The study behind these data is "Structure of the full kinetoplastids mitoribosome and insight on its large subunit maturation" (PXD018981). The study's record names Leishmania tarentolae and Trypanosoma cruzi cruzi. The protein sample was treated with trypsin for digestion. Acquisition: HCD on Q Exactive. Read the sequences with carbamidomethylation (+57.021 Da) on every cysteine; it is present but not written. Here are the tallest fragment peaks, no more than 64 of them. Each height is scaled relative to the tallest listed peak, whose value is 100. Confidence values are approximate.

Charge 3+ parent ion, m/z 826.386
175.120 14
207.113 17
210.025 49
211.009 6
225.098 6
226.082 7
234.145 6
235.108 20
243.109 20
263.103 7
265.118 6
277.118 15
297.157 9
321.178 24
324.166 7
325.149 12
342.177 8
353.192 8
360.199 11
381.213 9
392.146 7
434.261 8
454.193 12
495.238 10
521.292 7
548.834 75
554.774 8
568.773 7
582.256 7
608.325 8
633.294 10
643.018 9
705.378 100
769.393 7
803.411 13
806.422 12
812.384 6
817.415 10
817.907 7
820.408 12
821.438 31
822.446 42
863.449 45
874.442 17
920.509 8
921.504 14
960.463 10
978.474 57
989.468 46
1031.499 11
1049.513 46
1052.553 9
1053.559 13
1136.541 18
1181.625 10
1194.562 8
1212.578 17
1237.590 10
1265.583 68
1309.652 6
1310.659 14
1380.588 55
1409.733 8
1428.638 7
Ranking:
  YGPSREIADFEYADGTPSSISSK, probability 0.99
Modifications: none | Molecular formula: C108H161N27O40 | Theoretical neutral mass: 2476.1394 Da | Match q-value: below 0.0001 | Protein match: Uncharacterized protein (LtaPh_1301300, A0A640KC34) | Measured neutral mass: 2476.136 Da
Ions assigned: int. YA-CO = 207.113, y2 = 234.145, int. YA = 235.108, int. DF = 263.103, int. FE = 277.118, y3 = 321.178, y7++ = 353.192, int. DFE = 392.146, y4 = 434.261, b9++ = 495.238, y5 = 521.292, b10++ = 568.773, y6 = 608.325, b11++ = 633.294, y7 = 705.378, b7 = 803.411, y8 = 806.422, y9 = 863.449, b8 = 874.442, y10-H2O = 960.463, y10 = 978.474, b9 = 989.468, y11-H2O = 1031.499, y11 = 1049.513, b10 = 1136.541, y12-H2O = 1194.562, y12 = 1212.578, a11 = 1237.590, b11 = 1265.583, b12 = 1428.638